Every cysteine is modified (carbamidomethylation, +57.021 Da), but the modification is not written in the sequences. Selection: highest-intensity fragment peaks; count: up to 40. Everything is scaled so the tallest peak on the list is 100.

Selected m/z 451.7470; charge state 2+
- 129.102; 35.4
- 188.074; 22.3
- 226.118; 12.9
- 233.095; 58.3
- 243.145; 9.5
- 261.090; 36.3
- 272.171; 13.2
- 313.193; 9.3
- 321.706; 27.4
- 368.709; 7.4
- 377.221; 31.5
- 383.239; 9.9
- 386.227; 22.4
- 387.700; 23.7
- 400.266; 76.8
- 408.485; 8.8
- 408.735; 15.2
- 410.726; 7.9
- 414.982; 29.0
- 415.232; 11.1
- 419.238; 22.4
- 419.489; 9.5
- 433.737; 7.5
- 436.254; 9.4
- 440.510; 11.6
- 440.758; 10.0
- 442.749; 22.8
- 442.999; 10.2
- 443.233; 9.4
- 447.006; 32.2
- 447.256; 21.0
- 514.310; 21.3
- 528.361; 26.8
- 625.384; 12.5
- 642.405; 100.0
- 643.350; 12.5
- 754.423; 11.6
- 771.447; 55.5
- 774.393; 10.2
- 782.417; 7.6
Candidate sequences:
- MENKPRK, probability 98%
Modifications: none
Matched intensity: 60%
Bonds covered: 4 of 6
Measured neutral mass: 901.479 Da
Peak assignments: 400.266: y3, 528.361: y4, 642.405: y5, 321.706: y5 2+, 771.447: y6, 386.227: y6 2+, 261.090: b2, 129.102: y1-H2O, 383.239: y3-NH3, 625.384: y5-NH3, 313.193: y5-NH3 2+, 754.423: y6-NH3, 377.221: y6-H2O 2+, 233.095: a2, 443.233: prec-NH3 2+, 243.145: internal NK

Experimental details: The protease used was trypsin. The measurements used Orbitrap Exploris 480 as the mass spectrometer and HCD for fragmentation.